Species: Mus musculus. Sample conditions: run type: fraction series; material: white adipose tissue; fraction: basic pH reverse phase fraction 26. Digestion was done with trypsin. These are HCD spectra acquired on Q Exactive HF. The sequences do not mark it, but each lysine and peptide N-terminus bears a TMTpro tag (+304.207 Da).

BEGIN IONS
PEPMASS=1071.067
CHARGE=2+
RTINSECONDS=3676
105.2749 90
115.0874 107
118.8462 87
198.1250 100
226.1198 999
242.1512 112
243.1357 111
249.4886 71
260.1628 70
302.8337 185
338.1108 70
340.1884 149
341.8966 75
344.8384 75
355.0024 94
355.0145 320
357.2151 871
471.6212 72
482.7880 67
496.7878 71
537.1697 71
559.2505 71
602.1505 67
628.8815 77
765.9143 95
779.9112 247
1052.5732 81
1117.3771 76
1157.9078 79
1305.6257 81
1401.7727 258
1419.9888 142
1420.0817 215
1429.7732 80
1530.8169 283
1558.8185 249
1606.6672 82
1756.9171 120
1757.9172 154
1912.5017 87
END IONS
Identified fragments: y2 +QI (260.1628); y3 +P (357.2151); b6 (1052.5732); b9 +TLY (1429.7732); b10 +E (1558.8185); b10++ (779.9112); y2-H2O (242.1512); y2-NH3 (243.1357); y3-NH3 (340.1884); a9 (1401.7727); a10 (1530.8169)
Peptide call: SFLREDTLYEPEPQI
Assignment confidence: 0.90
PTMs: only the fixed ones
Elemental formula: C91[13C]7H150N20[15N]2O31
Monoisotopic mass: 2140.1013 Da
Matched intensity: 39%
Bonds covered: 5 of 14
Protein: Inositol polyphosphate 5-phosphatase K (Inpp5k, Q8C5L6)
Position in protein: 454-468
Taxon: Mus musculus
Residues the ladder does not order: S1-D6, T7-Y9, P11-E12, Q14-I15